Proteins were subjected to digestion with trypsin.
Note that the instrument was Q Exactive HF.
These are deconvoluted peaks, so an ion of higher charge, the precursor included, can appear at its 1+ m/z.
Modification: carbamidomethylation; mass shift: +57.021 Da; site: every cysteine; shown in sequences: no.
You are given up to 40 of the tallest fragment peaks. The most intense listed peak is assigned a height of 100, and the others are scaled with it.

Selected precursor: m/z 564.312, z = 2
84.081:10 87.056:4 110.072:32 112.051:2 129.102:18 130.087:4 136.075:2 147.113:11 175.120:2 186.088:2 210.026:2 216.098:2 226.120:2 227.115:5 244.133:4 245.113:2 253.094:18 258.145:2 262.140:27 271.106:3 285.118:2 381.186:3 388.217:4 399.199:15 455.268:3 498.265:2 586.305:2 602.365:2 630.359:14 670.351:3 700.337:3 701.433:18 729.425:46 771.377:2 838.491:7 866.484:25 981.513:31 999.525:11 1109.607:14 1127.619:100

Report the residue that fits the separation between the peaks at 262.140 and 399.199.
A difference of 137.059 is observed; it matches histidine (H), residue mass 137.059.

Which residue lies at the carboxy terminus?
K, that is, lysine.

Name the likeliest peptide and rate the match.
  SRTLTAVHDK (prob. 0.99)

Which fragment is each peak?
1127.619 p | 729.425 b7 | 110.072 immonium H | 981.513 b9 | 262.140 y2 | 866.484 b8 | 701.433 a7 | 253.094 int HD | 129.102 y1-H2O | 399.199 y3 | 630.359 b6 | 147.113 y1 | 84.081 immonium K-NH3 | 838.491 a8 | 227.115 b2-NH3 | 130.087 y1-NH3 | 381.186 y3-H2O | 670.351 y6 | 498.265 y4 | 602.365 a6 | 245.113 y2-NH3

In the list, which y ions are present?
y1, y2, y3, y4 and y6.